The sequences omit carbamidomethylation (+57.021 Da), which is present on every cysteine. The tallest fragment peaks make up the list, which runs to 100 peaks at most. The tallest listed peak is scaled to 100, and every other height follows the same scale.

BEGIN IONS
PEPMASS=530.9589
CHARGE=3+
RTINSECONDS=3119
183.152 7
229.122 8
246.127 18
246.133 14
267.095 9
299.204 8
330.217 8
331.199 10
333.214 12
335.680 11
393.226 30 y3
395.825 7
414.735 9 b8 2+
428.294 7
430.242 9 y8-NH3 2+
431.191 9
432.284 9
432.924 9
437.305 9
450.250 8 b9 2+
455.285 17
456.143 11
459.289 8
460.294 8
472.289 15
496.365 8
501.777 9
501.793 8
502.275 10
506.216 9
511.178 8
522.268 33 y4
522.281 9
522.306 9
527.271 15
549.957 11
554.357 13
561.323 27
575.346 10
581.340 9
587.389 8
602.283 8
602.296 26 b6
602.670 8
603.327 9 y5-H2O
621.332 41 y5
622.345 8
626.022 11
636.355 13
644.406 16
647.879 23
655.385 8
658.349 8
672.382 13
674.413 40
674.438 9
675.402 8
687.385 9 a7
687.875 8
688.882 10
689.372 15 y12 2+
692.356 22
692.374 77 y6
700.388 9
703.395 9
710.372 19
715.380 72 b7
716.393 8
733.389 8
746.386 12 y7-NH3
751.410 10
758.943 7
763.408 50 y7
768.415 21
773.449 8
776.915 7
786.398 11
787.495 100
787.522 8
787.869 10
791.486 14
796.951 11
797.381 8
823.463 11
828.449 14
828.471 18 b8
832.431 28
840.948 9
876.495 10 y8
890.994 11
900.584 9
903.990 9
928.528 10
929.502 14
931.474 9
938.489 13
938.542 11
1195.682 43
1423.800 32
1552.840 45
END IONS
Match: GVGKEMLIAAVEFAR (confidence 0.99)
Modified residues: none
Formula: C71H119N19O20S
Mass error: -3.2 ppm
Explained intensity: 27%
Bonds covered: 8 of 14
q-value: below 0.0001
Observed mass: 1589.855 Da
Stretches of unproven order: G1-G3, K4-M6, F13-R15
Looks chimeric with: IPIIQEEVEKFFGKKPSK [z=4] - y3 331.199, y4 459.289, y5 587.389, y6 644.406, y8 938.542, y10 1195.682, y12 1423.800, y13 1552.840

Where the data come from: Taxon: Chryseobacterium nematophagum. Sample details: material: culture supernatant (secreted proteins); time: overnight culture; extract: TCA precipitation. Proteins were proteolysed with trypsin. Instrument: timsTOF HT.